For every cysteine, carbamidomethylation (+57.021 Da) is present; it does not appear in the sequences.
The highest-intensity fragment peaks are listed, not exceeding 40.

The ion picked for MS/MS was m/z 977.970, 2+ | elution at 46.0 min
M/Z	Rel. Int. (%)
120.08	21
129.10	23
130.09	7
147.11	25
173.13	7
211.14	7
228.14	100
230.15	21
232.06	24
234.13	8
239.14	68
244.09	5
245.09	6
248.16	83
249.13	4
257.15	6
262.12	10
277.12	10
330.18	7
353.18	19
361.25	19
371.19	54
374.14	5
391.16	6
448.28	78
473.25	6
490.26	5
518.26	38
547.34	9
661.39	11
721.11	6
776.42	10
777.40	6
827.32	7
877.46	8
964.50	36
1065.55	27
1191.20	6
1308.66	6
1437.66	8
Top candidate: (ac)-TLNFEDQTSTDNVSITK [very high, 99%]
Mods: acetylation on the N-terminus
Calculated mass: 1953.9167 Da
Matched intensity: 88%
Backbone bonds with an ion: 13 of 16
Organism: Homo sapiens
Residues whose order the peaks leave open: T1-L2, E5-Q7
Assignments: 120.08: imm(F), 129.10: y1-H2O+, 130.09: y1-NH3+, 147.11: y1+, 228.14: internal LN, 230.15: y2-H2O+, 234.13: internal NF-CO, 239.14: b2-H2O+, 244.09: internal DQ, 248.16: y2+, 249.13: internal FE-CO, 257.15: b2+, 262.12: internal NF, 277.12: internal FE, 353.18: b3-H2O+, 361.25: y3+, 371.19: b3+, 391.16: internal NFE, 448.28: y4+, 518.26: b4+, 547.34: y5+, 661.39: y6+, 776.42: y7+, 877.46: y8+, 964.50: y9+, 1065.55: y10+, 1437.66: y13+

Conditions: Organism: Homo sapiens. The digest was prepared with trypsin. The spectra were recorded with HCD fragmentation.